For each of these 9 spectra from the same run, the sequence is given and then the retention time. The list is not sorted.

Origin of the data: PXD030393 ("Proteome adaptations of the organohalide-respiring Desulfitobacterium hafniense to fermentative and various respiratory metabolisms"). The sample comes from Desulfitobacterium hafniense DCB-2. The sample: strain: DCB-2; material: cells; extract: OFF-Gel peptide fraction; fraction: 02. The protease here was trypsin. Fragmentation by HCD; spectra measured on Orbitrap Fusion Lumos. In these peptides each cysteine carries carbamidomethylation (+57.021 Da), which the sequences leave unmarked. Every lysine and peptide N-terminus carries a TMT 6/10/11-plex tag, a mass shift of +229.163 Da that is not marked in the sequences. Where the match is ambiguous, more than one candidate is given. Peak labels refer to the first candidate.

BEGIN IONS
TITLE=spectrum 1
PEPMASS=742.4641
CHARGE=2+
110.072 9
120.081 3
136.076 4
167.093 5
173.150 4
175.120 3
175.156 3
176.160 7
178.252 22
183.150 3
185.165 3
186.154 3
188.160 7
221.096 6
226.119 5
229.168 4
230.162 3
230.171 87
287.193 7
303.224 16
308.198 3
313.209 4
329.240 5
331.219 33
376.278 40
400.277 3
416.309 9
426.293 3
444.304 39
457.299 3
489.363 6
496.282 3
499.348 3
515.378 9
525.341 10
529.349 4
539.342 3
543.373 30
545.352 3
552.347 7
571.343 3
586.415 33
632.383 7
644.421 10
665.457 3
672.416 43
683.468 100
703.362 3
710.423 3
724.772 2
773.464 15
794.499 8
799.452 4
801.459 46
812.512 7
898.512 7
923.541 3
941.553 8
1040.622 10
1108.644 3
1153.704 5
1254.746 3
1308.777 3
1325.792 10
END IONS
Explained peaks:
ion	m/z
y1 +K	376.278
y2 +L	489.363
y3 +P	586.415
y4 +P	683.468
y5 +E	812.512
y6 +E	941.553
y7 +V	1040.622
y8 +L	1153.704
b1 +T	331.219
b2 +L	444.304
b3 +V	543.373
b4 +E	672.416
b5 +E	801.459
b6 +P	898.512
b8 +PL	1108.644
y4-18	665.457
y5-18	794.499
y6-18	923.541
b2-18	426.293
a1	303.224
a2	416.309
a3	515.378
a4	644.421
a5	773.464
PPL internal	308.198
intact tag	230.171
Putative peptide: TLVEEPPLK 0.99
Recorded at 85.8 min

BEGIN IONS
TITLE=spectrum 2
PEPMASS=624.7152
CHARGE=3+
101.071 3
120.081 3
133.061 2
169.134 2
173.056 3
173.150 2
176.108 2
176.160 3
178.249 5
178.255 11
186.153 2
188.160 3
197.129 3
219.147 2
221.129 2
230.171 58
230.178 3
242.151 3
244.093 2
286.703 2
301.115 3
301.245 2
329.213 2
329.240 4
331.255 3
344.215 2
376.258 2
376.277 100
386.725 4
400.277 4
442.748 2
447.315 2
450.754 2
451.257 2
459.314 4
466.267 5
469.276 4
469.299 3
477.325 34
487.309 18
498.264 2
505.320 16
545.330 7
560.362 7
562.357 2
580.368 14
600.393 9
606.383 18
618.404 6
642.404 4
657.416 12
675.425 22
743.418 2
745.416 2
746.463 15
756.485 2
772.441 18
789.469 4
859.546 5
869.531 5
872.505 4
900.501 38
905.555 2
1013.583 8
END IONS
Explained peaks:
ion	m/z
y1 +K	376.277
y2 +E	505.320
y3 +L	618.404
y4 +G	675.425
y5 +A	746.463
y6 +L	859.546
b1 +V	329.240
b2 +A	400.277
b3 +S	487.309
b4 +L	600.393
b5 +G	657.416
b6 +D	772.441
b7 +Q	900.501
b8 +I	1013.583
y4-18^2+	329.213
b3-18	469.299
a1	301.245
a3	459.314
a7	872.505
GD internal	173.056
QI internal	242.151
DQ internal	244.093
GDQ internal	301.115
imm. Q	101.071
intact tag	230.171
Putative peptide: VASLGDQILAGLEK 0.99
Recorded at 116.9 min

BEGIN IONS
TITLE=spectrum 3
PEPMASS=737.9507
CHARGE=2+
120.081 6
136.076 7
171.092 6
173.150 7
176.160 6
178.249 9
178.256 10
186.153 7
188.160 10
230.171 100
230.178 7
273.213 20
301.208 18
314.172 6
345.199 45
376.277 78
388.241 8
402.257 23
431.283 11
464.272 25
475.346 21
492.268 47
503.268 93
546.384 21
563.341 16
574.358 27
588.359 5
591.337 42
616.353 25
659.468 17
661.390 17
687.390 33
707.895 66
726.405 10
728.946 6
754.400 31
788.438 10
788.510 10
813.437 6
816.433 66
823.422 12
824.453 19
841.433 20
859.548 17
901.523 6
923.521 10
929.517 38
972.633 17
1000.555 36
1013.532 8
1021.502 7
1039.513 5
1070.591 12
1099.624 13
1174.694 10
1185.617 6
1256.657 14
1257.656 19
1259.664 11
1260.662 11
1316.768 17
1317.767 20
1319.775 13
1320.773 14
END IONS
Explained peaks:
ion	m/z
y1 +K	376.277
y2 +V	475.346
y3 +A	546.384
y4 +L	659.468
y5 +E	788.510
y6 +A	859.548
y7 +I	972.633
y9 +SD	1174.694
b1 +A	301.208
b2 +S	388.241
b3 +D	503.268
b4 +I	616.353
b5 +A	687.390
b6 +E	816.433
b7 +L	929.517
b8 +A	1000.555
b9 +V	1099.624
a1	273.213
a4	588.359
a6	788.438
a7	901.523
parent-18^2+	728.946
IAE internal	314.172
intact tag	230.171
Putative peptide: ASDIAELAVK 0.99
Recorded at 89.7 min

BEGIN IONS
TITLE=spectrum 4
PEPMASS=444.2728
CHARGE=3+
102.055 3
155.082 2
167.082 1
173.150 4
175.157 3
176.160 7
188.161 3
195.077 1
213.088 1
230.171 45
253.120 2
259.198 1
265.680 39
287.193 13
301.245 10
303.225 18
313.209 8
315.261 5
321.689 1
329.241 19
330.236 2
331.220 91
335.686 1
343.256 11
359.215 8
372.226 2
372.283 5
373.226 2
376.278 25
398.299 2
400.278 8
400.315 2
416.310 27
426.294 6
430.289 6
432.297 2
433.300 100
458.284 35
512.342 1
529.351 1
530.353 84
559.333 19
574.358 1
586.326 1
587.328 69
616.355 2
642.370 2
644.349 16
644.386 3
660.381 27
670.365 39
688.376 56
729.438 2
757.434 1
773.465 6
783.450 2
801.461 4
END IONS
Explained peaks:
ion	m/z
y1 +K	376.278
y2 +G	433.300
y3 +P	530.353
y3^2+	265.680
b1 +V	329.241
b2 +E	458.284
b3 +E	587.328
b4 +T	688.376
b5 +L	801.461
y3-18	512.342
b4-18	670.365
b5-18	783.450
a1	301.245
a2	430.289
a3	559.333
a4	660.381
a5	773.465
PG internal	155.082
imm. E	102.055
intact tag	230.171
Putative peptide: VEETLPGK 0.99
Recorded at 74.0 min

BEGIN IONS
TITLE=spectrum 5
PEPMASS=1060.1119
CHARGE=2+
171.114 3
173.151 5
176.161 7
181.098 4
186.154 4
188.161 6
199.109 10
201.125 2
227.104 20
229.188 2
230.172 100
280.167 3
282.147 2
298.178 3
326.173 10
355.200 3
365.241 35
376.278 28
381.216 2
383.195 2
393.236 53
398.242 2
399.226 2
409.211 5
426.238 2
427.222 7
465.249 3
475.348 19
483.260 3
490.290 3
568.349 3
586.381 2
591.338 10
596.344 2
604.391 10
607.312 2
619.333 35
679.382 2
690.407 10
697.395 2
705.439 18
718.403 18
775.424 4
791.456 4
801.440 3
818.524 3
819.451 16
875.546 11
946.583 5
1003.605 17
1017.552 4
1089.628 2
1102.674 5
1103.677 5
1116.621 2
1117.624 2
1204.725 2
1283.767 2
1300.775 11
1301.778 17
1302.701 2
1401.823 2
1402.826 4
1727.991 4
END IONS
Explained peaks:
ion	m/z
y1 +K	376.278
y2 +V	475.348
y3 +E	604.391
y4 +T	705.439
y5 +I	818.524
y6 +G	875.546
y7 +A	946.583
y8 +G	1003.605
y9 +V	1102.674
y11 +PT	1300.775
y12 +T	1401.823
b1 +Y	393.236
b2 +P	490.290
b3 +E	619.333
b4 +V	718.403
b5 +T	819.451
b7 +PT	1017.552
b8 +V	1116.621
y3-18	586.381
b5-18	801.440
a1	365.241
a3	591.338
a4	690.407
a5	791.456
GI internal	171.114
TP-18 internal	181.098
TP internal	199.109
VT internal	201.125
PE internal	227.104
VTP-18 internal	280.167
VTP internal	298.178
PEV internal	326.173
PTVG internal	355.200
VTPT internal	399.226
PTVGA internal	426.238
PEVT internal	427.222
PTVGAG internal	483.260
intact tag	230.172
y9 iso1	1103.677
b8 iso1	1117.624
y11 iso1	1301.778
Putative peptide: YPEVTPTVGAGITEVK 0.99
Recorded at 93.6 min

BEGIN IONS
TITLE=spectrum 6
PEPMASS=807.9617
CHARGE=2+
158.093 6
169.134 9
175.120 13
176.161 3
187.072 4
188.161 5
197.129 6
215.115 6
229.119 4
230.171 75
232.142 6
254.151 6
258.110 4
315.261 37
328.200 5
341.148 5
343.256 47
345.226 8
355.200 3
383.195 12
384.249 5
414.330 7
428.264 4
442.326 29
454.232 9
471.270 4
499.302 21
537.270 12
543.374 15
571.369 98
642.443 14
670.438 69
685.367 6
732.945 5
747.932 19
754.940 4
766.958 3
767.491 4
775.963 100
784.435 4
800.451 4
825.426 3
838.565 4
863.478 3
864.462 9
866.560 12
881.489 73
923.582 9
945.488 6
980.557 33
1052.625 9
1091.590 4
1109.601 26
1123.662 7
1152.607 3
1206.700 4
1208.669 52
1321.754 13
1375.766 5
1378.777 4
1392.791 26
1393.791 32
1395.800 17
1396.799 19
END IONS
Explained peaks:
ion	m/z
y1 +R	175.120
y2 +G	232.142
y3 +I	345.226
y9	945.488
b1 +I	343.256
b2 +V	442.326
b3 +E	571.369
b4 +V	670.438
b5 +P	767.491
b6 +V	866.560
b7 +G	923.582
b8 +E	1052.625
b9 +A	1123.662
y1-17	158.093
y2-17	215.115
y3-17	328.200
y4-64	428.264
y5-64	499.302
y7-64	685.367
y8-64	784.435
y9-64	881.489
y10-64	980.557
y11-64	1109.601
y12-64	1208.669
b10-64	1206.700
a1	315.261
a2	414.330
a3	543.374
a4	642.443
a6	838.565
parent-64^2+	775.963
PVG internal	254.151
GEA internal	258.110
PVGE internal	383.195
PVGEA internal	454.232
intact tag	230.171
Putative peptide: IVEVPVGEAM[Oxidation]IGR 0.99
Recorded at 91.1 min

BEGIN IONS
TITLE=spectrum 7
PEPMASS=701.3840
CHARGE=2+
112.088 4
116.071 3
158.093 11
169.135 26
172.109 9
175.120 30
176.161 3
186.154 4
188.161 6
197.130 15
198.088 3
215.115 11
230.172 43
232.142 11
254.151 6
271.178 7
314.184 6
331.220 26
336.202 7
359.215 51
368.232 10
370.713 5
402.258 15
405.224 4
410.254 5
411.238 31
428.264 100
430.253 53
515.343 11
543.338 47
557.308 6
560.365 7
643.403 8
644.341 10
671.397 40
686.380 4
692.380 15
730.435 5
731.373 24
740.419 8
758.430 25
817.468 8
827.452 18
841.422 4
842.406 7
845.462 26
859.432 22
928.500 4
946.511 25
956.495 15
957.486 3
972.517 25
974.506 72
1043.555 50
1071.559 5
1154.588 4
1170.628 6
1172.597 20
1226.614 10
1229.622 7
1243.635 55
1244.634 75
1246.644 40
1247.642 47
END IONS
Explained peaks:
ion	m/z
y1 +R	175.120
y2 +G	232.142
y4 +PV	428.264
y5 +E	557.308
y6 +S	644.341
y7 +S	731.373
y8 +Q	859.432
y9 +L	972.517
y10 +A	1043.555
b1 +E	359.215
b2 +A	430.253
b3 +L	543.338
b4 +Q	671.397
b5 +S	758.430
b6 +S	845.462
b7 +E	974.506
b8 +P	1071.559
b9 +V	1170.628
y1-17	158.093
y2-17	215.115
y3-17	314.184
y4-18	410.254
y4-17	411.238
y8-18	841.422
y8-17	842.406
b5-18	740.419
b6-18	827.452
b7-18	956.495
b7-17	957.486
a1	331.220
a2	402.258
a3	515.343
a4	643.403
a5	730.435
a6	817.468
a7	946.511
parent-18^2+	692.380
PV-28 internal	169.135
PV internal	197.130
PVG internal	254.151
imm. R-17	112.088
intact tag	230.172
Putative peptide: EALQSSEPVGR 0.99
Recorded at 58.8 min

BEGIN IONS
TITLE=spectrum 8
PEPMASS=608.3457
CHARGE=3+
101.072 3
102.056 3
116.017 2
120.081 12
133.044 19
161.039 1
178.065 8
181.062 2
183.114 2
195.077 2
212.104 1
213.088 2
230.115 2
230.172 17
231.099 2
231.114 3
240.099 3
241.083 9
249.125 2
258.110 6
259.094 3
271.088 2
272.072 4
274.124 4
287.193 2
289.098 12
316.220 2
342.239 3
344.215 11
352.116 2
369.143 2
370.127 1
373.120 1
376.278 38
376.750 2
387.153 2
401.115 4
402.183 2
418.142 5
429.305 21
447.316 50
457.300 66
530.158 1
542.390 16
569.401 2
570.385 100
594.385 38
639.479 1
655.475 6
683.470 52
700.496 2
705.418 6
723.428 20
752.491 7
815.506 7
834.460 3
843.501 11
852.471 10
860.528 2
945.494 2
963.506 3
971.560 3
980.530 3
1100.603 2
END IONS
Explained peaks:
ion	m/z
y1 +K	376.278
y2 +A	447.316
y3 +F	594.385
y4 +E	723.428
y5 +E	852.471
y6 +Q	980.530
b1 +G	287.193
b2 +G	344.215
b3 +L	457.300
b4 +I	570.385
b5 +L	683.470
b6 +C	843.501
b7 +Q	971.560
b8 +E	1100.603
y4-18	705.418
y5-18	834.460
y6-17	963.506
a2	316.220
a3	429.305
a4	542.390
a5	655.475
a6	815.506
QE-28 internal	230.115
EE-28 internal	231.099
QE-18 internal	240.099
EE-18 internal	241.083
QE internal	258.110
EE internal	259.094
LC internal	274.124
CQ internal	289.098
QEE-18 internal	369.143
QEE internal	387.153
LCQ internal	402.183
CQE internal	418.142
imm. Q	101.072
imm. E	102.056
imm. F	120.081
imm. C(cam)	133.044
intact tag	230.172
Putative peptide: GGLILCQEEFAK 0.99
Recorded at 95.0 min

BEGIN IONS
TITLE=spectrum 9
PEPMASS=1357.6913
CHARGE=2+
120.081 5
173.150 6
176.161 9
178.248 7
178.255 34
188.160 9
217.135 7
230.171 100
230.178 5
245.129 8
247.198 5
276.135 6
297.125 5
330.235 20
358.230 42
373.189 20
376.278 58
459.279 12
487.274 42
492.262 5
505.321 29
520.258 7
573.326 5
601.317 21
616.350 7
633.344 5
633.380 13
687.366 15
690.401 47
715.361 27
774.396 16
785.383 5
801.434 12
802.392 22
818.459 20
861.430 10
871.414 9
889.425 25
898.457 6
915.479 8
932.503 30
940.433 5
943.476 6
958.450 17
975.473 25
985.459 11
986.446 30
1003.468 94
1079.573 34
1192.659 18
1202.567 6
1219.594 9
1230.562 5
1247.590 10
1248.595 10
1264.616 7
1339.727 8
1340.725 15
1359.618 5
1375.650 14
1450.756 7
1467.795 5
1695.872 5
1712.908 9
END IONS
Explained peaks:
ion	m/z
y1 +K	376.278
y2 +E	505.321
y3 +Q	633.380
y4 +G	690.401
y5 +Q	818.459
y6 +N	932.503
y7 +F	1079.573
y8 +L	1192.659
y9 +F	1339.727
y10 +Q	1467.795
b1 +Q	358.230
b2 +E	487.274
b3 +N	601.317
b4 +N	715.361
b5 +S	802.392
b6 +S	889.425
b7 +N	1003.468
b9 +PF	1247.590
b10 +Q	1375.650
y3-17	616.350
y5-17	801.434
y6-17	915.479
y10-17	1450.756
b6-18	871.414
b7-18	985.459
b7-17	986.446
b9-17	1230.562
a1	330.235
a2	459.279
a3	573.326
a4	687.366
a5	774.396
a6	861.430
a7	975.473
a9	1219.594
PF-28 internal	217.135
PF internal	245.129
FQ internal	276.135
PFQ internal	373.189
PFQF internal	520.258
PFQFL internal	633.344
imm. F	120.081
intact tag	230.171
b9 iso1	1248.595
Putative peptide: QENNSSNPFQFLFNQGQEK 0.99
Recorded at 112.7 min